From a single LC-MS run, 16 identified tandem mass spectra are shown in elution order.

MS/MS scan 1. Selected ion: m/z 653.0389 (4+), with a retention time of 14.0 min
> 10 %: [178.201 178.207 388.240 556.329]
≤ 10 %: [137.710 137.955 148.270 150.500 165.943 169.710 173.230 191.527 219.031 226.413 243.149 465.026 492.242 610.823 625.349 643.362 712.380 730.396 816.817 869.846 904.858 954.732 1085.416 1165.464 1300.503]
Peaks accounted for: 388.240 b2, 556.329 b4, 1300.503 y12, 492.242 y4, 643.362 b5, 712.380 b6-H2O, 625.349 b5-H2O, 1085.416 y10, 904.858 y17++, 730.396 b6
Peptide call: [TMT6plex]-SAPASSAAGDQHSQGSC[Carbamidomethyl]SSDSTER
Reliability: 90%

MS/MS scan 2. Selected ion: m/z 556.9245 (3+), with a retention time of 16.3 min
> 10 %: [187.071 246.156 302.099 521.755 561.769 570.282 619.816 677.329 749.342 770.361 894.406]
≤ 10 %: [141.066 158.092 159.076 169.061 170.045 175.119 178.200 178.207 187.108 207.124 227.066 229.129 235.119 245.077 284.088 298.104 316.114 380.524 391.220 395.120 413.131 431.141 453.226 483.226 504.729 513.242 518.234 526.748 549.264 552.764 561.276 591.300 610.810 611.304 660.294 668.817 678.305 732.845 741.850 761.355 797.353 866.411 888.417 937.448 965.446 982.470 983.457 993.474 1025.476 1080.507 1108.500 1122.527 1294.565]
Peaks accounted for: 570.282 y10++, 619.816 y11++, 677.329 y12++, 246.156 y2, 302.099 GED internal, 770.361 y14++, 187.071 b2, 749.342 y7, 561.769 y10-NH3++, 521.755 y9++, 175.119 y1, 888.417 y8-NH3, 549.264 y5, 513.242 y9-NH3++, 413.131 b4-H2O, 169.061 b2-H2O, 1122.527 y10-NH3, 284.088 GED-H2O internal, 453.226 y8++, 235.119 PH internal, 741.850 y13++, 159.076 a2, 1025.476 y9-NH3, 561.276 y10-H2O++, 732.845 y13-H2O++, 245.077 ED internal, 431.141 b4, 678.305 y6, 1294.565 b12, 591.300 PHRAE internal, 316.114 b3, 229.129 y2-NH3, 391.220 PHR internal, 158.092 y1-NH3, 761.355 y14-H2O++, 207.124 PH-CO internal, 668.817 y12-NH3++, 610.810 y11-H2O++, 227.066 ED-H2O internal, 611.304 y11-NH3++, 660.294 y6-H2O, 298.104 b3-H2O
Peptide call: [Acetyl]-SGEDVPHRAESSEAR
Reliability: 99%

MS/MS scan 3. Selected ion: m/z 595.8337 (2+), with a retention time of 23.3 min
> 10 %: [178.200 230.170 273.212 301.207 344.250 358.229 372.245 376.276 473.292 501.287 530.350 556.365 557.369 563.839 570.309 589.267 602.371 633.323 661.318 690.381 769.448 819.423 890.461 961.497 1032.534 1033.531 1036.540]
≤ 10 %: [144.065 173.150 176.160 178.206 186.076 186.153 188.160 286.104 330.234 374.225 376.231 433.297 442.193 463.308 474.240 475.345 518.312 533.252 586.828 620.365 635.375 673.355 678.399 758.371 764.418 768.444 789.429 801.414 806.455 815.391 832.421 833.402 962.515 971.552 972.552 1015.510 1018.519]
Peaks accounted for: 530.350 y3, 230.170 whole tag, 661.318 b4, 690.381 y4, 501.287 b3, 376.276 y1, 890.461 y6, 301.207 b1, 633.323 a4, 372.245 b2, 819.423 y5, 273.212 a1, 473.292 a3, 344.250 a2, 433.297 y2, 586.828 precursor-H2O++, 815.391 b6, 801.414 y5-H2O, 673.355 y4-NH3, 758.371 b5
Peptide call: [TMT6plex]-AAEC[Carbamidomethyl]PGK[TMT6plex]
Reliability: 99%

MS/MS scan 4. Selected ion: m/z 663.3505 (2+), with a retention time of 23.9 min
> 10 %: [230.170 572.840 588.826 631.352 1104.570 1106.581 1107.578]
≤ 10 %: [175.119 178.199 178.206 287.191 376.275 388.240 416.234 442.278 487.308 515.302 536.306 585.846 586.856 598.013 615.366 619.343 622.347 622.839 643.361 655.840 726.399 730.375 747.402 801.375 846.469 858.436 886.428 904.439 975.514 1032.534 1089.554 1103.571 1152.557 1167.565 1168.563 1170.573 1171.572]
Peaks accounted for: 631.352 precursor-CH4SO++, 230.170 whole tag, 416.234 b2, 643.361 b4, 376.275 y1, 619.343 y3-CH4SO, 536.306 y2, 846.469 y5-CH4SO, 515.302 b3, 487.308 a3, 747.402 y4-CH4SO, 615.366 a4, 388.240 a2, 726.399 b5-CH4SO, 886.428 b6-CH4SO, 287.191 b1, 975.514 y6-CH4SO
Peptide call: [TMT6plex]-GEVQM[Oxidation]C[Carbamidomethyl]K[TMT6plex]
Reliability: 90%

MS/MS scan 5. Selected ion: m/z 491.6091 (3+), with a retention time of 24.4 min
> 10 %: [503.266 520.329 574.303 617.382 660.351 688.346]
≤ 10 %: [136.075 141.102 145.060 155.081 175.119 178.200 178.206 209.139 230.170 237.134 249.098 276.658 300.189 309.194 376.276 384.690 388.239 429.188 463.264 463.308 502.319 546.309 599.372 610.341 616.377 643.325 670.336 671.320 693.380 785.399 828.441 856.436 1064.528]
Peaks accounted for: 688.346 b5, 617.382 y4, 574.303 b4, 503.266 b3, 520.329 y3, 660.351 a5, 230.170 whole tag, 463.308 y2, 309.194 y4++, 376.276 y1, 785.399 b6, 828.441 a7, 856.436 b7, 599.372 y4-H2O, 671.320 b5-NH3, 300.189 y4-H2O++, 388.239 b2, 145.060 GS internal, 670.336 b5-H2O, 502.319 y3-H2O, 155.081 PG internal, 546.309 a4
Peptide call: [TMT6plex]-GTDANPAPGSK[TMT6plex]
Reliability: 99%

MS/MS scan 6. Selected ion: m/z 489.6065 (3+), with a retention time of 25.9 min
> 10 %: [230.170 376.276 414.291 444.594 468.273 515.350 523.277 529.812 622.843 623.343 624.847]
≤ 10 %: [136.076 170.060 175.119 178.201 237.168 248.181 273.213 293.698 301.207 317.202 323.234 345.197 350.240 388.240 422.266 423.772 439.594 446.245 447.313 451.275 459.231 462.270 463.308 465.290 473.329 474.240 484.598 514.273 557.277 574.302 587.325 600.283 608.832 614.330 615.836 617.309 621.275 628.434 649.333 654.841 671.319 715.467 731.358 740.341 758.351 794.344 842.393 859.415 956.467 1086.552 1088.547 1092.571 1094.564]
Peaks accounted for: 468.273 precursor-CH4SO+++, 230.170 whole tag, 376.276 y1, 515.350 y2-NH3, 446.245 a2, 474.240 b2, 671.319 b4-CH4SO, 345.197 b1, 557.277 b3-CH4SO, 758.351 b5-CH4SO, 628.434 y3-NH3, 317.202 a1, 423.772 y5++, 715.467 y4-NH3, 621.275 b3, 323.234 y3++
Peptide call: [TMT6plex]-DEM[Oxidation]NSLRK[TMT6plex]
Reliability: 90%

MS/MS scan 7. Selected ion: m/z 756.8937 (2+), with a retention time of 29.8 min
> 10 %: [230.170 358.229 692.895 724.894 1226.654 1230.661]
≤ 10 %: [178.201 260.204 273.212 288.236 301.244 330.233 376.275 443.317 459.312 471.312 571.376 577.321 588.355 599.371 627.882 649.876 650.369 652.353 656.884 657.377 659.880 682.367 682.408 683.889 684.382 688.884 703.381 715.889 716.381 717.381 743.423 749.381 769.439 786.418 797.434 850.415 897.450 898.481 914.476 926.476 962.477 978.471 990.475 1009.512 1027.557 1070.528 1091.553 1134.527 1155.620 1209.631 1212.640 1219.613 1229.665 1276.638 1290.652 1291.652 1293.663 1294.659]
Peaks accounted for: 724.894 precursor-CH4SO++, 358.229 b1, 230.170 whole tag, 797.434 b5-CH4SO, 599.371 b3, 471.312 b2, 588.355 y3-CH4SO, 330.233 a1, 926.476 b6-CH4SO, 459.312 y2-CH4SO, 376.275 y1, 571.376 a3, 703.381 y4-CH4SO, 1091.553 y7-CH4SO, 443.317 a2, 850.415 y5-CH4SO, 962.477 a6, 978.471 y6-CH4SO, 652.353 y3, 682.408 b4-CH4SO, 990.475 b6
Peptide call: [TMT6plex]-QLQM[Oxidation]DEM[Oxidation]K[TMT6plex]
Reliability: 90%

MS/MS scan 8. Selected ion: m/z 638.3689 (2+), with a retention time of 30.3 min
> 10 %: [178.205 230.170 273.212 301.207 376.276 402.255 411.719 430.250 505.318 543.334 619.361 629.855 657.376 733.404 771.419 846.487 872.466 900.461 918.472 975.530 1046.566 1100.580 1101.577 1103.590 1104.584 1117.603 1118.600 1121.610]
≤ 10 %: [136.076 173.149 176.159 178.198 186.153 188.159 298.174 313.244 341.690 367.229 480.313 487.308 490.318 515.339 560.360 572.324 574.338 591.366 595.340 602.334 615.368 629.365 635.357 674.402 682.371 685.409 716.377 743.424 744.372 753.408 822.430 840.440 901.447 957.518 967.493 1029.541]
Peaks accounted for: 230.170 whole tag, 430.250 b2, 376.276 y1, 505.318 y2, 629.855 precursor-NH3++, 846.487 y5, 975.530 y6, 900.461 b6, 733.404 y4, 657.376 b4, 301.207 b1, 543.334 b3, 619.361 y3, 771.419 b5, 273.212 a1, 402.255 a2, 872.466 a6, 716.377 y4-NH3, 515.339 a3, 629.365 precursor-H2O++, 743.424 a5, 602.334 y3-NH3, 487.308 y2-H2O, 753.408 b5-H2O, 957.518 y6-H2O
Peptide call: [TMT6plex]-AELNNEK[TMT6plex]
Reliability: 99%

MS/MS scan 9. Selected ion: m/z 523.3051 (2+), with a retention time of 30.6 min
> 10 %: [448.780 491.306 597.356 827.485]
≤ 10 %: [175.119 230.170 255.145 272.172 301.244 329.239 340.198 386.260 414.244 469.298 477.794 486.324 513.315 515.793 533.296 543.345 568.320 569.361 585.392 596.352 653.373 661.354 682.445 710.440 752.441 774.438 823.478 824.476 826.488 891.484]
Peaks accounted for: 491.306 precursor-CH4SO++, 597.356 b4-CH4SO, 710.440 b5-CH4SO, 653.373 y6-CH4SO, 255.145 y2-NH3, 301.244 a1, 230.170 whole tag, 661.354 b4, 272.172 y2, 469.298 b3-CH4SO, 175.119 y1, 329.239 b1, 386.260 b2, 513.315 y4, 533.296 b3, 774.438 b5, 596.352 y5-CH4SO
Peptide call: [TMT6plex]-VGM[Oxidation]QIPR
Reliability: 90%

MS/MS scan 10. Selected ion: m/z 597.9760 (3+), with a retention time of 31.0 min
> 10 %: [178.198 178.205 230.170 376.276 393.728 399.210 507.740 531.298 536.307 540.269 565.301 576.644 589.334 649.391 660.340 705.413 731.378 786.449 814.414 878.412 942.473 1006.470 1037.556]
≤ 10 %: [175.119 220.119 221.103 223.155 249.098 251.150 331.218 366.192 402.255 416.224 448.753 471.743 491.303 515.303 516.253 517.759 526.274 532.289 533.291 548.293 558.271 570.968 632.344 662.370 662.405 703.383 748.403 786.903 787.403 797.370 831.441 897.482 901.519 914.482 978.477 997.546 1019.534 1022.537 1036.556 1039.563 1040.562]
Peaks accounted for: 536.307 y2, 649.391 y3, 731.378 b5, 660.340 b4, 942.473 b7-CH4SO, 230.170 whole tag, 814.414 b6-CH4SO, 376.276 y1, 576.644 precursor-CH4SO+++, 786.449 y4, 531.298 b3, 393.728 y4++, 878.412 b6, 1006.470 b7, 223.155 HI-CO internal, 632.344 a4, 331.218 b1, 402.255 b2, 703.383 a5, 978.477 a7, 251.150 HI internal, 897.482 y5-NH3, 997.546 y6-CH4SO
Peptide call: [TMT6plex]-TAEEAM[Oxidation]QHIC[Carbamidomethyl]K[TMT6plex]
Reliability: 99%

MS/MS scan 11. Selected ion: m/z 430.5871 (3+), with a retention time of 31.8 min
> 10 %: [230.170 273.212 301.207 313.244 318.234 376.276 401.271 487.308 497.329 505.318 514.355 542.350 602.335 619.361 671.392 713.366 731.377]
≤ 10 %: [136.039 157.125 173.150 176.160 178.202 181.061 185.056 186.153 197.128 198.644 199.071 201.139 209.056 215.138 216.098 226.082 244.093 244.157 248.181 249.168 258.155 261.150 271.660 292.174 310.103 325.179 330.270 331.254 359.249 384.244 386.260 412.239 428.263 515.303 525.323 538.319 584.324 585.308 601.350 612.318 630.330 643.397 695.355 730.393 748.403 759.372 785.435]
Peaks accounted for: 301.207 b1, 376.276 y1, 230.170 whole tag, 542.350 b3, 401.271 a2, 619.361 y3, 514.355 a3, 505.318 y2, 602.335 y3-NH3, 273.212 a1, 671.392 b4, 487.308 y2-H2O, 731.377 y4-NH3, 226.082 EN-H2O internal, 643.397 a4, 525.323 b3-NH3, 412.239 b2-NH3, 730.393 y4-H2O, 785.435 b5, 748.403 y4, 244.157 y2-H2O++, 359.249 y1-NH3, 216.098 EN-CO internal, 601.350 y3-H2O, 244.093 EN internal
Peptide call: [TMT6plex]-AQLENEK[TMT6plex]
Reliability: 99%

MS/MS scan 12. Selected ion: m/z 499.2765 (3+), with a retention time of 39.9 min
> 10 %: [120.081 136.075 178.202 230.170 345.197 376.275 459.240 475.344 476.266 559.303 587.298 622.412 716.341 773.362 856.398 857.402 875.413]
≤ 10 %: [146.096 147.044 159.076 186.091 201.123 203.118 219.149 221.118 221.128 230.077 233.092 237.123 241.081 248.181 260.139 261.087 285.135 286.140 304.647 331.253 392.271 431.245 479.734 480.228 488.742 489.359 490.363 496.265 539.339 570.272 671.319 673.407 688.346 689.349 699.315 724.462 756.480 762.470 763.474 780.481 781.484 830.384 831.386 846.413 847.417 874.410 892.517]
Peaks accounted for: 376.275 y1, 475.344 y2, 120.081 immonium F, 587.298 b3, 459.240 b2, 622.412 y3, 230.170 whole tag, 773.362 b5, 716.341 b4, 559.303 a3, 856.398 b6-H2O, 345.197 b1, 688.346 a4, 846.413 a6, 874.410 b6, 431.245 a2, 570.272 b3-NH3, 780.481 y5, 762.470 y5-H2O, 159.076 GT internal, 699.315 b4-NH3
Peptide call: [TMT6plex]-DNQEGTFVK[TMT6plex]
Reliability: 99%

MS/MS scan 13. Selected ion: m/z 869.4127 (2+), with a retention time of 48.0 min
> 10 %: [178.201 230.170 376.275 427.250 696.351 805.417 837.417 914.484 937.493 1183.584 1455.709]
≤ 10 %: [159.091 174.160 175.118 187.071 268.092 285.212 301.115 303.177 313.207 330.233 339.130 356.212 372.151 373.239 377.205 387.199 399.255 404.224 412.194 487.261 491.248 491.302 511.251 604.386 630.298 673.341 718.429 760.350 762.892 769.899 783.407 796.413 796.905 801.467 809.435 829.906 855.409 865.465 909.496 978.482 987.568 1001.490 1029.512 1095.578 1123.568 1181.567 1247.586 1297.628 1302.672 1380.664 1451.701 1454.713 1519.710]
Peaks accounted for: 914.484 y8-CH4SO, 1183.584 y11-CH4SO, 696.351 b5-CH4SO, 230.170 whole tag, 837.417 precursor-CH4SO++, 937.493 b7-CH4SO, 427.250 b2-CH4SO, 1297.628 y12-CH4SO, 809.435 b6-CH4SO, 303.177 y3, 1001.490 b7, 159.091 immonium W, 760.350 b5, 387.199 y4-NH3, 491.248 b2, 673.341 y6-CH4SO, 175.118 y1, 978.482 y8, 1247.586 y11, 377.205 b1, 1123.568 b8-CH4SO, 487.261 y5-CH4SO, 404.224 y4, 1029.512 y9-CH4SO
Peptide call: [TMT6plex]-M[Oxidation]NPGDLQWM[Oxidation]TAGR
Reliability: 90%

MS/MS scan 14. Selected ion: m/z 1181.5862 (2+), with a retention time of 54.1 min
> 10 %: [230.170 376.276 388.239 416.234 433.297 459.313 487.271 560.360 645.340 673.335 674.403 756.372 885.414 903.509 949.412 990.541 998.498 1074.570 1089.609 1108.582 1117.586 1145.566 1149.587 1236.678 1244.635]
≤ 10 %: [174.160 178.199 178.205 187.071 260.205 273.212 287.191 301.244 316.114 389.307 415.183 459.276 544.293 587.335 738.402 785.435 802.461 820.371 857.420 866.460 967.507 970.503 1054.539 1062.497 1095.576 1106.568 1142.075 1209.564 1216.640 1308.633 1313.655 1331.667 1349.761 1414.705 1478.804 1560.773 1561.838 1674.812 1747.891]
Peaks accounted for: 885.414 b7-CH4SO, 1145.566 b9-CH4SO, 998.498 b8-CH4SO, 990.541 y7-CH4SO, 230.170 whole tag, 673.335 b5, 1244.635 b10-CH4SO, 1149.587 precursor-CH4SO++, 416.234 b2, 376.276 y1, 645.340 a5, 1089.609 y8-CH4SO, 1236.678 y9-CH4SO, 459.313 y2-CH4SO, 674.403 y4-CH4SO, 903.509 y6-CH4SO, 487.271 b3, 756.372 b6-CH4SO, 949.412 b7, 560.360 y3-CH4SO, 388.239 a2, 1062.497 b8, 1209.564 b9, 802.461 y5-CH4SO, 544.293 b4, 1349.761 y10-CH4SO, 1331.667 b11-CH4SO, 1308.633 b10, 1054.539 y7, 287.191 b1, 1478.804 y11-CH4SO, 459.276 a3, 1560.773 b13-CH4SO, 1674.812 b14-CH4SO, 967.507 y6, 820.371 b6, 738.402 y4, 866.460 y5
Peptide call: [TMT6plex]-GEAGEM[Oxidation]ELFVSTQNTM[Oxidation]K[TMT6plex]
Reliability: 99%

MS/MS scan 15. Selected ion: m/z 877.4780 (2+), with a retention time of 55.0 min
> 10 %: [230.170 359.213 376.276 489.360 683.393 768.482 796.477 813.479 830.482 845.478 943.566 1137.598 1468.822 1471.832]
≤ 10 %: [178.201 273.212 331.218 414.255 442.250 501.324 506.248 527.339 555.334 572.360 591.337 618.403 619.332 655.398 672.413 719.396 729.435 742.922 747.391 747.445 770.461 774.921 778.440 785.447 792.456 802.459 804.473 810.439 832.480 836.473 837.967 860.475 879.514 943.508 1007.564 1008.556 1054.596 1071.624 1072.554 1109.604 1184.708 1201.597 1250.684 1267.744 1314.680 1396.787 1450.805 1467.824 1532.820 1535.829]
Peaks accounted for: 845.478 precursor-CH4SO++, 683.393 b4-CH4SO, 830.482 y5-CH4SO, 230.170 whole tag, 376.276 y1, 359.213 b1, 796.477 b5-CH4SO, 489.360 y2, 943.566 y6-CH4SO, 555.334 b3-CH4SO, 442.250 b2-CH4SO, 331.218 a1, 747.445 y4, 618.403 y3, 747.391 b4, 1071.624 y7-CH4SO, 832.480 a5, 1184.708 y8-CH4SO, 506.248 b2, 1201.597 b8-CH4SO, 729.435 y4-H2O, 860.475 b5, 619.332 b3, 591.337 a3, 1072.554 b7-CH4SO, 1314.680 b9-CH4SO, 1007.564 y6, 719.396 a4, 943.508 b6-CH4SO
Peptide call: [TMT6plex]-EM[Oxidation]LQIM[Oxidation]EEIK[TMT6plex]
Reliability: 99%

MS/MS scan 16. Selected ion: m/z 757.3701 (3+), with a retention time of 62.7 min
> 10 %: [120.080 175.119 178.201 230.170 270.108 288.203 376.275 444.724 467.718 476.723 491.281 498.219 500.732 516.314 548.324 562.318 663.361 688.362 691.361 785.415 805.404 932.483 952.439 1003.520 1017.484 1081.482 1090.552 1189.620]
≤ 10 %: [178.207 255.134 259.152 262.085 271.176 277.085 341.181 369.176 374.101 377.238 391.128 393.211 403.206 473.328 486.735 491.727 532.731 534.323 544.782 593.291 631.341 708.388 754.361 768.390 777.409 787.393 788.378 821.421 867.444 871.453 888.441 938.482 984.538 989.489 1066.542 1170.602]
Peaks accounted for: 785.415 y7, 805.404 b5, 1090.552 y10, 691.361 b4, 516.314 y4, 562.318 b3, 288.203 y2, 932.483 y8, 1081.482 b7, 688.362 y6, 1003.520 y9, 491.281 b2, 175.119 y1, 1017.484 b7-CH4SO, 120.080 immonium F, 1189.620 y11, 952.439 b6, 270.108 PGD internal, 230.170 whole tag, 498.219 PGDVE internal, 393.211 y7++, 888.441 b6-CH4SO, 377.238 b1, 534.323 a3, 788.378 b5-NH3, 768.390 y7-NH3, 631.341 y5, 277.085 M[Oxidation]E internal, 777.409 a5, 369.176 PGDV internal, 271.176 y2-NH3, 391.128 ENM[Oxidation] internal, 262.085 NM[Oxidation] internal, 787.393 b5-H2O
Peptide call: [TMT6plex]-FNAENM[Oxidation]EVSAFPGDVEIR
Reliability: 99%

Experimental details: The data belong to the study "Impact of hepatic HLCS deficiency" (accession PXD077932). Species: Mus musculus. Protease: trypsin. Instrument: Orbitrap Fusion Lumos; fragmentation: HCD.